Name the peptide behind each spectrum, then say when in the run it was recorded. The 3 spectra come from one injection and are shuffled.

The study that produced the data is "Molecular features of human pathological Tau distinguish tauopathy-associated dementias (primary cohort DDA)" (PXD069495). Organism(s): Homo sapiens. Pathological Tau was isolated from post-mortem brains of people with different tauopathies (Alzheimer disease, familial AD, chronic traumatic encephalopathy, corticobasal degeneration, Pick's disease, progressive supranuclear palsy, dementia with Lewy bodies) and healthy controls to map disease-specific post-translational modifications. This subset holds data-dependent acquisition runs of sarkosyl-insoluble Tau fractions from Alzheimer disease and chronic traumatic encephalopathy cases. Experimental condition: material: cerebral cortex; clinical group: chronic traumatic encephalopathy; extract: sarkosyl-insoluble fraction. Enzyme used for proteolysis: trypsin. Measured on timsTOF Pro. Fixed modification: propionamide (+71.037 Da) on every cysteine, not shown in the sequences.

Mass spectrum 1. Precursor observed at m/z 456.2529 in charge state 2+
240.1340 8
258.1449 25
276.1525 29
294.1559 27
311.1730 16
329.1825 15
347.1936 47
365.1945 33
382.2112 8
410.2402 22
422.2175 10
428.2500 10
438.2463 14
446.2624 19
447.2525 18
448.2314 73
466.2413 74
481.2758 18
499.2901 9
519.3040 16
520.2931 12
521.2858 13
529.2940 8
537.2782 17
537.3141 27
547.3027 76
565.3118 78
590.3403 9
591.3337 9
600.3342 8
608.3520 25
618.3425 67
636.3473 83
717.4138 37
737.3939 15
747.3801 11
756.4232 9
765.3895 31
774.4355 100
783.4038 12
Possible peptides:
1. HGVATVAEK | secure
Fragment ions: 276.1525 (y2); 347.1936 (y3); 446.2624 (y4); 547.3027 (y5); 618.3425 (y6); 717.4138 (y7); 774.4355 (y8); 294.1559 (b3); 365.1945 (b4); 466.2413 (b5); 565.3118 (b6); 636.3473 (b7); 765.3895 (b8); 258.1449 (y2-H2O); 329.1825 (y3-H2O); 428.2500 (y4-H2O); 529.2940 (y5-H2O); 600.3342 (y6-H2O); 756.4232 (y8-H2O); 448.2314 (b5-H2O); 747.3801 (b8-H2O); 438.2463 (a5); 537.3141 (a6); 608.3520 (a7); 737.3939 (a8); 447.2525 (p-H2O²⁺)
tR = 24.5 min

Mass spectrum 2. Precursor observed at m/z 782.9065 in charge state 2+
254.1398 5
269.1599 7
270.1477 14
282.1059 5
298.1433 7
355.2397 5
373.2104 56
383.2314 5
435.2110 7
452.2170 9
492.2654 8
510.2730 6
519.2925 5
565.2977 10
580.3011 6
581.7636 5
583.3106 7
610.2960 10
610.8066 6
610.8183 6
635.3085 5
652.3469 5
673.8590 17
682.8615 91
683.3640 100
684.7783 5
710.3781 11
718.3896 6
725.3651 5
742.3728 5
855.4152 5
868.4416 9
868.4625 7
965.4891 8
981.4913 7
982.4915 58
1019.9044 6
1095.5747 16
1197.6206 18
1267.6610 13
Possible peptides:
1. EAPATINSASLHPEK | secure
Fragment ions: 373.2104 (y3); 510.2730 (y4); 710.3781 (y6); 868.4625 (y8); 982.4915 (y9); 1095.5747 (y10); 1267.6610 (y12); 682.8615 (y13²⁺); 718.3896 (y14²⁺); 298.1433 (b3); 583.3106 (b6); 855.4152 (b9); 492.2654 (y4-H2O); 673.8590 (y13-H2O²⁺); 452.2170 (b5-H2O); 565.2977 (b6-H2O); 270.1477 (a3); 383.2314 (internal PATI); 683.3640 (y13²⁺ M+1)
tR = 46.9 min

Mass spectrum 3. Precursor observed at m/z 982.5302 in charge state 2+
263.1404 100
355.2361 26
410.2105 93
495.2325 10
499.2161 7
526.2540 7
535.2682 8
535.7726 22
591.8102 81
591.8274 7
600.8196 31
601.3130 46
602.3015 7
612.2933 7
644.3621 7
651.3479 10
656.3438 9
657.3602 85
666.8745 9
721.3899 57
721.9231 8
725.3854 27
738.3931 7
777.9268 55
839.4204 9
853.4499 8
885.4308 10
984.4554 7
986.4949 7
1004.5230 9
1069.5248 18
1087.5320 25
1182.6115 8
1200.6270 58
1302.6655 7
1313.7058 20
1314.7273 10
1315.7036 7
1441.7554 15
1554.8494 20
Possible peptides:
1. TPGDQILNFTILQIFPF | probable
Fragment ions: 263.1404 (y2); 410.2105 (y3); 651.3479 (y5); 499.2161 (b5); 612.2933 (b6); 725.3854 (b7); 839.4204 (b8); 986.4949 (b9); 1087.5320 (b10); 1200.6270 (b11); 1313.7058 (b12); 1441.7554 (b13); 1554.8494 (b14); 1069.5248 (b10-H2O); 1182.6115 (b11-H2O); 355.2361 (internal QIL)
tR = 105.7 min